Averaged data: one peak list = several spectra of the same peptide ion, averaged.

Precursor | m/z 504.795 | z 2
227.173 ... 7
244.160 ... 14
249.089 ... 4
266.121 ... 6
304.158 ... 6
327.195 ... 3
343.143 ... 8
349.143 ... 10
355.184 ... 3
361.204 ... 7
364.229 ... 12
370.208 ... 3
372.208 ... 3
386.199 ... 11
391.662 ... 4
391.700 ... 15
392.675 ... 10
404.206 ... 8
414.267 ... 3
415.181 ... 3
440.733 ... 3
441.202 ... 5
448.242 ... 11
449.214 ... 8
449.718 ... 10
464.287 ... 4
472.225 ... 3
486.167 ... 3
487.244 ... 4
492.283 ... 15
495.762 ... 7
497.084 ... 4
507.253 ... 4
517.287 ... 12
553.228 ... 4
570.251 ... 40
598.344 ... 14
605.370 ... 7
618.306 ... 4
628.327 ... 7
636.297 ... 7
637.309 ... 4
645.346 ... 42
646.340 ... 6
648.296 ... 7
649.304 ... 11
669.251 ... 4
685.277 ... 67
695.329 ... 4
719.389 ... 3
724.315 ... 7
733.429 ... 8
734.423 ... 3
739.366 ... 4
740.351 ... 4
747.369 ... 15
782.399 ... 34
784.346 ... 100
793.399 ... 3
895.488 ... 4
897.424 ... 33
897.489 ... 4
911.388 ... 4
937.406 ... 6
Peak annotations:
b2: 227.173
b3: 364.229
int(QIQ): 370.208
y3-H2O: 386.199
y6++: 391.700
y3: 404.206
y7++: 448.242
a4: 464.287
b4: 492.283
int(HQIQ): 507.253
y4: 517.287
b5: 605.370
y5-NH3: 628.327
y5: 645.346
y5 isotope: 646.340
b6: 733.429
b6 isotope: 734.423
y6: 782.399
y7: 895.488
Peptide: LLHQIQEK
ID confidence: secure, 99%
Alternatives: nothing close
Mods: none
Formula: C45H77N13O13
Monoisotopic mass: 1007.5764 Da
Explained intensity: 31%
Order not shown by the fragments: E7-K8

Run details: This sample is of Zea mays origin. Fragmented using CID.